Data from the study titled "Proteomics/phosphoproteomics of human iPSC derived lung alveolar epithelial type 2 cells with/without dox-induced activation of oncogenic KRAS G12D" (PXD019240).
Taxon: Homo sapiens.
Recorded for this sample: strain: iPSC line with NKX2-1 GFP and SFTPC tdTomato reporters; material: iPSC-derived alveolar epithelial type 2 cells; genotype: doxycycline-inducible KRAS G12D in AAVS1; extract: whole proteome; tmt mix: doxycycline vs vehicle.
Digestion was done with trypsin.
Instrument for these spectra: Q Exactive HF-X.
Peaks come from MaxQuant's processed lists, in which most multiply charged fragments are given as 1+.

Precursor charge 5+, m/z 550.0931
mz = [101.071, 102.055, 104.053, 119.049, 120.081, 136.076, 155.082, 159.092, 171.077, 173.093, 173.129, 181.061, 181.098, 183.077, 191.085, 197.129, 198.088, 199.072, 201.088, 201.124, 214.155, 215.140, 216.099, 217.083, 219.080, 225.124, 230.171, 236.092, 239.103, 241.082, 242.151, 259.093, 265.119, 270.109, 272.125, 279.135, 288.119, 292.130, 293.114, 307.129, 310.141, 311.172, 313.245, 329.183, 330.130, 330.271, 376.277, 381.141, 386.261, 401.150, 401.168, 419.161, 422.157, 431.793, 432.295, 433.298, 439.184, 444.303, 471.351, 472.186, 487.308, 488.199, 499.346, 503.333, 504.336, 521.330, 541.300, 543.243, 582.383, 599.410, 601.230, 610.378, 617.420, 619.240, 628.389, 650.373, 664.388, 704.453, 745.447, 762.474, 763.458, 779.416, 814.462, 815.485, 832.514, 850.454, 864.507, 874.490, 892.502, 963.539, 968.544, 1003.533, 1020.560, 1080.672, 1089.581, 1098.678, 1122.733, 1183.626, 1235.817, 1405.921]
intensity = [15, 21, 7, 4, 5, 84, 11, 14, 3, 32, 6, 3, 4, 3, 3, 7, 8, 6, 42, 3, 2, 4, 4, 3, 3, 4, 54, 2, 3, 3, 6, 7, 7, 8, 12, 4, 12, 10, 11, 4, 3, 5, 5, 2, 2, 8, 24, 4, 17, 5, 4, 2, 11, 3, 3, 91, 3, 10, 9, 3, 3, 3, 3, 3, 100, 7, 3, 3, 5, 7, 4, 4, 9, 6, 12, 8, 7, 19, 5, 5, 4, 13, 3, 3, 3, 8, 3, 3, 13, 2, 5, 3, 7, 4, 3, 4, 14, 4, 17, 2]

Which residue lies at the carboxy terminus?
It is lysine (K).

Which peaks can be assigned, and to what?
101.071	Imm-Q
102.055	Imm-E
104.053	Imm-M
136.076	Imm-Y
173.093	a2
173.129	int(SL-CO)
183.077	b2-H2O
191.085	int(SM-CO)
198.088	int(QS-H2O)
199.072	int(ES-H2O)
201.088	b2
201.124	int(SL)
214.155	int(QI-CO)
216.099	int(QS)
217.083	int(ES)
219.080	int(SM)
230.171	cleaved tag
241.082	int(EE-H2O)
242.151	int(QI)
259.093	int(EE)
265.119	int(YE-CO)
270.109	int(AES-H2O)
272.125	b3
288.119	int(AES)
292.130	int(YQ)
293.114	int(YE)
311.172	int(LQS-H2O)
329.183	int(LQS)
330.130	int(EAE)
376.277	y1
401.168	b4
419.161	int(AESM)
422.157	int(YEE)
433.298	y2
471.351	int(IK[TMT6plex])
487.308	y3-NH3
488.199	b5
504.336	y3
521.330	int(K[TMT6plex]Y)
599.410	y4-H2O
601.230	b6-H2O
617.420	y4
619.240	b6
650.373	int(K[TMT6plex]YE)
704.453	y5
762.474	int(YQIK[TMT6plex])
763.458	int(IK[TMT6plex]YE)
779.416	int(K[TMT6plex]YEE)
815.485	y6-NH3
832.514	y6

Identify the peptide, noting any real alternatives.
AEAESMYQIK[TMT6plex]YEELQSLAGK[TMT6plex] [99%]

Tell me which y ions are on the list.
y1, y2, y3, y4, y5 and y6.

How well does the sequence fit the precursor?
theoretical_mz=550.0933; error=-0.3 ppm.

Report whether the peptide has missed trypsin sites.
1: after K10.

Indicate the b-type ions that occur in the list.
b2, b3, b4, b5 and b6.